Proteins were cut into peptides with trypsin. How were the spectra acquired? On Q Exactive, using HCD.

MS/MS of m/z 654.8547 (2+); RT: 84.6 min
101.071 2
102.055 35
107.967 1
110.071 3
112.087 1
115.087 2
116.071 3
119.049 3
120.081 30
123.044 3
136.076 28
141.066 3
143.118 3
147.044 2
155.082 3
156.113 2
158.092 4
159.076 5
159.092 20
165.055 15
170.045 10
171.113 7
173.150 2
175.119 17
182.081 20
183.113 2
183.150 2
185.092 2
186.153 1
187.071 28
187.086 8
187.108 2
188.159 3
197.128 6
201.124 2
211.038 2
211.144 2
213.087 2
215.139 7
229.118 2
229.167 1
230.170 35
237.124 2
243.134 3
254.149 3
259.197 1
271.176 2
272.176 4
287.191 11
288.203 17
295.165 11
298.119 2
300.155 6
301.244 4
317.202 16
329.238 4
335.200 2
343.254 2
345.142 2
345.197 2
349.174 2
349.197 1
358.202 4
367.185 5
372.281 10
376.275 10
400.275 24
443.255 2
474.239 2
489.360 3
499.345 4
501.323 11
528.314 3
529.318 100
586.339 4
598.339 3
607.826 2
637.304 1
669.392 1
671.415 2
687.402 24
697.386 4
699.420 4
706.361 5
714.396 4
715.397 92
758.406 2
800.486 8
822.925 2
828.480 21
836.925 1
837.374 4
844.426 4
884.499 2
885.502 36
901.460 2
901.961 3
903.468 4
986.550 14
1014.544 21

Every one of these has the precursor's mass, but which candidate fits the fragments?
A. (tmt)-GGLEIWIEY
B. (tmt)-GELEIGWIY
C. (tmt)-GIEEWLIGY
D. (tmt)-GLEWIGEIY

Option D, (tmt)-GLEWIGEIY.

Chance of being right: 0.99
Peaks accounted for:
b3: 529.318
b4: 715.397
b6: 885.502
whole tag: 230.170
immonium E: 102.055
immonium Y: 136.076
int. GE: 187.071
a4: 687.402
b2: 400.275
b7: 1014.544
b5: 828.480
y1: 182.081
immonium W: 159.092
a7: 986.550
a3: 501.323
y2: 295.165
b1: 287.191
a2: 372.281
a5: 800.486
int. IG: 171.113
int. LE-CO: 215.139
int. IGE: 300.155
int. GE-CO: 159.076
b4-H2O: 697.386
int. IG-CO: 143.118
int. LE: 243.134
a1: 259.197